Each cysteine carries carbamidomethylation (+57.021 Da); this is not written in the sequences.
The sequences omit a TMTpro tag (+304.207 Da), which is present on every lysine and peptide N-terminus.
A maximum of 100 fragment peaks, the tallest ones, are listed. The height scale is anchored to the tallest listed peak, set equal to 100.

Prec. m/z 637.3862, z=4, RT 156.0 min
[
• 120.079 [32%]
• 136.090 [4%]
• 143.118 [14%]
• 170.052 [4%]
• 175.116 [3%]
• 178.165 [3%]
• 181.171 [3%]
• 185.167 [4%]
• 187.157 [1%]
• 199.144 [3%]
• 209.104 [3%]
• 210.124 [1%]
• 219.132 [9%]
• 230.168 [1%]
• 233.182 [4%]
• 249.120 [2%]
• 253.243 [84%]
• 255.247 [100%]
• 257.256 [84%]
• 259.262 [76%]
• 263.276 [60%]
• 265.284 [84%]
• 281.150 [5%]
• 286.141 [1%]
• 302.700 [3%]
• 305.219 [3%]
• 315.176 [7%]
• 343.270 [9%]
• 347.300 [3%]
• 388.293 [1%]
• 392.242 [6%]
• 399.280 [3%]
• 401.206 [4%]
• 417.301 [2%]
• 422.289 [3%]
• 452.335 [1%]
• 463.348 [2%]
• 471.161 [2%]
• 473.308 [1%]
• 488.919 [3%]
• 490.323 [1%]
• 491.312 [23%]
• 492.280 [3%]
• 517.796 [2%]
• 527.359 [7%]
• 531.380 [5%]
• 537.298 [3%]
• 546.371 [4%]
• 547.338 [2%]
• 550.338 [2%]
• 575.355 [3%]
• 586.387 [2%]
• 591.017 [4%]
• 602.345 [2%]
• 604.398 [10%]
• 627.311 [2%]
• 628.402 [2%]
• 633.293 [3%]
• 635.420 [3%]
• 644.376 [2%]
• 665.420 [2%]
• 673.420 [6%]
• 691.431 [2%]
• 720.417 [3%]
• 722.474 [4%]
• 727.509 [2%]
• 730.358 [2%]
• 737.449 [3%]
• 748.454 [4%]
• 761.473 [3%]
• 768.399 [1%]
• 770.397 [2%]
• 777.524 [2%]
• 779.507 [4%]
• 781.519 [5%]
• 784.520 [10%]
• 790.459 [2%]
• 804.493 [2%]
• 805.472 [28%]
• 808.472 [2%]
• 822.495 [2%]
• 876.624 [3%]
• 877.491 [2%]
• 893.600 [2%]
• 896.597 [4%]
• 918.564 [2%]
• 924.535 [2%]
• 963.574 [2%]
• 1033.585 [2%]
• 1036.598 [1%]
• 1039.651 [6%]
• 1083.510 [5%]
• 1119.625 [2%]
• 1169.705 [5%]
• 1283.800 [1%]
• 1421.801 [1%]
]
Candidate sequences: {"SVLSGGLDALEFIGKK": "low, 50%", "SVISGGLDALEFIGKK": "low, 50%"}
Measured neutral mass: 2545.516 Da
Peak assignments (first sequence):
120.079 → imm(F)
392.242 → b1+
473.308 → b2-H2O+
491.312 → b2+
527.359 → y4++
586.387 → b3-H2O+
604.398 → b3+
665.420 → y6++
673.420 → b4-H2O+
691.431 → b4+
748.454 → b5+
805.472 → b6+
918.564 → b7+
963.574 → y13-NH3++
1033.585 → b8+

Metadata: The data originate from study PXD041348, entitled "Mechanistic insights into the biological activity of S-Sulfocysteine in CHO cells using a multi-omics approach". Species sampled: Cricetulus griseus. Conditions of this sample: run type: fraction series; strain: CHO-K1 GS; material: cells; extract: tryptic peptides, high pH reversed-phase fraction; fraction: fraction 4. Protein digestion was performed with trypsin. Instrument used: timsTOF Pro.